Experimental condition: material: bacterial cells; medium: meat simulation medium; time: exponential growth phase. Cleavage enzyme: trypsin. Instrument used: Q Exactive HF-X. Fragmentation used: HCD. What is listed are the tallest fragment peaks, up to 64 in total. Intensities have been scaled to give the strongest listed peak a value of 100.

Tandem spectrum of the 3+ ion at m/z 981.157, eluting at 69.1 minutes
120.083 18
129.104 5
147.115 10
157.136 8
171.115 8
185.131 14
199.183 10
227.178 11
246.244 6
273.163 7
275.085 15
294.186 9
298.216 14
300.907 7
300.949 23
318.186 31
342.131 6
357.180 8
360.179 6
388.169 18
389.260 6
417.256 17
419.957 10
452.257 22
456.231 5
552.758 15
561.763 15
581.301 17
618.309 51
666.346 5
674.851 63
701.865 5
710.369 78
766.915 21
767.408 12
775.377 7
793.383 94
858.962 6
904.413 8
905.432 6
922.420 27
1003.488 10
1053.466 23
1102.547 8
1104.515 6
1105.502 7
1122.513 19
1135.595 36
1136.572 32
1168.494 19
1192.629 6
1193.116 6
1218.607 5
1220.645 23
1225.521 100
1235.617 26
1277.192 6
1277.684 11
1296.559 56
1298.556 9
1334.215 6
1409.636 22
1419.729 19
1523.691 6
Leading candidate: VAFVGNDSSSSALLAILAGDMEPDEGTFK - 0.99
Modifications: none | Formula: C128H201N31O46S | Share of listed intensity explained: 55% | Bonds covered: 17 of 28 | Neutral mass: 2940.449 Da | Order not shown by the fragments: V1-A2, G5-A12, L14-A15, P23-D24, G26-T27
Annotation: 120.083 F immonium, 129.104 y1-H2O, 147.115 y1, 157.136 AL-CO internal, 171.115 b2, 185.131 AL internal, 199.183 LL-CO internal, 227.178 LL internal, 294.186 y2, 298.216 ALL internal, 318.186 b3, 342.131 EPD internal, 357.180 LAGD internal, 389.260 a4, 417.256 b4, 452.257 y4, 581.301 y5, 775.377 y7-H2O, 793.383 y7, 904.413 y8-H2O, 922.420 y8, 1053.466 y9, 1104.515 b12-H2O, 1105.502 b12-NH3, 1122.513 b12, 1168.494 y10, 1225.521 y11, 1235.617 b13, 1296.559 y12, 1409.636 y13, 1419.729 b15